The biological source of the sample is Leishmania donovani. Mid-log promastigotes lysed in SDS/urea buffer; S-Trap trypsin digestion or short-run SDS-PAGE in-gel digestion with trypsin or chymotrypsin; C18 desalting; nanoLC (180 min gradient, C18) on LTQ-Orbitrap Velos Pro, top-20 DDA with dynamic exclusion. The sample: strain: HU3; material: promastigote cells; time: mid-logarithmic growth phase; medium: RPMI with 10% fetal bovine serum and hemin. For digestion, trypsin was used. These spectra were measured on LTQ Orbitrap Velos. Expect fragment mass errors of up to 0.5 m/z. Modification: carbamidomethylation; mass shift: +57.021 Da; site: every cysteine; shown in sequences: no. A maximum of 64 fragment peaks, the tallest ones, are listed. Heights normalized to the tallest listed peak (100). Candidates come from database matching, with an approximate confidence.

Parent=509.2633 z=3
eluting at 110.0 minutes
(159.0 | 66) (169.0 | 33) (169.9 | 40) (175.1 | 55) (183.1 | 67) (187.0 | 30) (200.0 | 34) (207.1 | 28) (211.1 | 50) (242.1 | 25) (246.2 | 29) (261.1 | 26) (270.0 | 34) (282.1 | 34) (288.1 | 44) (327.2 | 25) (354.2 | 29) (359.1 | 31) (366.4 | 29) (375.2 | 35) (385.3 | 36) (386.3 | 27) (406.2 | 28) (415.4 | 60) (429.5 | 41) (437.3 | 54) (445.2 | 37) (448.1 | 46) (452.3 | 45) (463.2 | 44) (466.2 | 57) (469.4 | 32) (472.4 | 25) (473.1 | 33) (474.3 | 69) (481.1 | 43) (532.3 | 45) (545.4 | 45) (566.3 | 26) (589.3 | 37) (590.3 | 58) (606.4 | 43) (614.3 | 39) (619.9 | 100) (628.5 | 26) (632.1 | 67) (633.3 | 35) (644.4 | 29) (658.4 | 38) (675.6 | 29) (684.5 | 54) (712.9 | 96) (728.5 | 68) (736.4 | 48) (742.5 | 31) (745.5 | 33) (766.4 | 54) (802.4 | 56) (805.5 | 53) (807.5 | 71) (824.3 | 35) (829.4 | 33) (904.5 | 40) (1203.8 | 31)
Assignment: TGEGLHEGLEWAVK
Posterior probability: 0.99
Close rivals: none in contention
Mods: none
Chemical formula: C68H104N18O22
Matched intensity: 23%
Backbone bonds with an ion: 8 of 13
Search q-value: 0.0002
Species: Leishmania donovani
Precursor neutral mass: 1524.768 Da
Matched peaks: 619.9 y11++ | 712.9 y13++ | 632.1 y5 or b12-H2O++ | 466.2 y8++ | 802.4 y7 | 684.5 y12++ | 448.1 b9++ | 288.1 b3 | 745.5 y6 | 246.2 y2 | 675.6 y12-H2O++ | 327.2 b4-H2O